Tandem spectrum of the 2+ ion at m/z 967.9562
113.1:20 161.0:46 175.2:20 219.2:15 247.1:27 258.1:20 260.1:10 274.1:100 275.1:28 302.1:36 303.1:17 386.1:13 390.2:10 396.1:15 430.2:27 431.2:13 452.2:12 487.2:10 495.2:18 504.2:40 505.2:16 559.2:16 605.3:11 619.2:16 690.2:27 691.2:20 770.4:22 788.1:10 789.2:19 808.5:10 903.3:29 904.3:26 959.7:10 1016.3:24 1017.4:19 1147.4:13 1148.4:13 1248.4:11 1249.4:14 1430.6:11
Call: (cam)-MIQEQTMLNVADNSGAR [likely]
Fragment ions: 175.2 y1+, 390.2 y4+, 504.2 y5+, 619.2 y6+, 690.2 y7+, 789.2 y8+, 903.3 y9+, 452.2 y9++, 1016.3 y10+, 1147.4 y11+, 302.1 b2+, 430.2 b3+, 559.2 b4+, 487.2 y5-NH3+, 808.5 y15-H2O++, 770.4 b6-H2O+, 161.0 a1+, 274.1 a2+, 505.2 y5+ iso1, 1017.4 y10+ iso1

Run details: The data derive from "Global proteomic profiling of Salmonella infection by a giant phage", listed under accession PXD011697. Sample from Salmonella phage SPN3US. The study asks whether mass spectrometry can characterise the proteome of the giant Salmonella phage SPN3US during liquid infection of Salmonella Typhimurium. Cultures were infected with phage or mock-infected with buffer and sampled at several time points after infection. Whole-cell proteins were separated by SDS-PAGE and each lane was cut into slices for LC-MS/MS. Sample conditions: material: cells; medium: M9CA medium with glucose. Enzymatic digestion was performed using trypsin. Data were collected on Orbitrap Fusion Lumos. Fragment masses are of low resolution, good to about 0.5 m/z.